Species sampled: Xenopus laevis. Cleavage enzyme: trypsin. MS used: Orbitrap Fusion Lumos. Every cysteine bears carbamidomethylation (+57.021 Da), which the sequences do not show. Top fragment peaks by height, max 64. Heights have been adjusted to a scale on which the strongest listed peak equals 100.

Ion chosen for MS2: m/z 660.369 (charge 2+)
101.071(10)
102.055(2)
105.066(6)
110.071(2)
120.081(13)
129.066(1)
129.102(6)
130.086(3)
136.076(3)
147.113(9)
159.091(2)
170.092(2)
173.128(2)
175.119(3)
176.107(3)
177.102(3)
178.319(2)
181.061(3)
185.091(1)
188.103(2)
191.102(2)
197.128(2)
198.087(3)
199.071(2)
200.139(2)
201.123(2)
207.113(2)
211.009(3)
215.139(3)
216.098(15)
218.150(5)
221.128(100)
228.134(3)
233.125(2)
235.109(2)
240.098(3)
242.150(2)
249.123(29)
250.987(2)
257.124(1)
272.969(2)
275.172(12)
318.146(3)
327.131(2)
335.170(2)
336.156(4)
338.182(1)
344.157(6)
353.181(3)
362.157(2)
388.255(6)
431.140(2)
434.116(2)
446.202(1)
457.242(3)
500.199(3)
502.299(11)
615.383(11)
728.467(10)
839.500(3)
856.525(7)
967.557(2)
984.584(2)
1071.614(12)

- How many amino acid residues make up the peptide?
  The peptide has 12 residues.

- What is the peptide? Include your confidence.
  TFSQQLLNLGAK - 0.99

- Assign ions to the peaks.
  - 147.113: y1
- 218.150: y2
- 275.172: y3
- 388.255: y4
- 502.299: y5
- 615.383: y6
- 728.467: y7
- 856.525: y8
- 984.584: y9
- 1071.614: y10
- 249.123: b2
- 336.156: b3
- 129.102: y1-H2O
- 130.086: y1-NH3
- 200.139: y2-H2O
- 201.123: y2-NH3
- 839.500: y8-NH3
- 967.557: y9-NH3
- 318.146: b3-H2O
- 446.202: b4-H2O
- 221.128: a2
- 129.066: internal GA
- 188.103: internal SQ-CO
- 198.087: internal SQ-H2O
- 207.113: internal FS-CO
- 216.098: internal SQ
- 228.134: internal LN
- 235.109: internal FS
- 242.150: internal QL
- 257.124: internal QQ
- 344.157: internal SQQ
- 457.242: internal SQQL
- 101.071: imm. Q
- 120.081: imm. F

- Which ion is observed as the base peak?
  Ion a2 is the peak at m/z 221.128: the first 2 residues (TF), charge 1+, minus CO.

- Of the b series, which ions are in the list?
  b2 and b3.

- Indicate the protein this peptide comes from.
  LOW QUALITY PROTEIN: microcephalin-like (LOC108716177, A0A8J1KSD0), residues 37 to 48 (not unique: other genes encoding it, 3).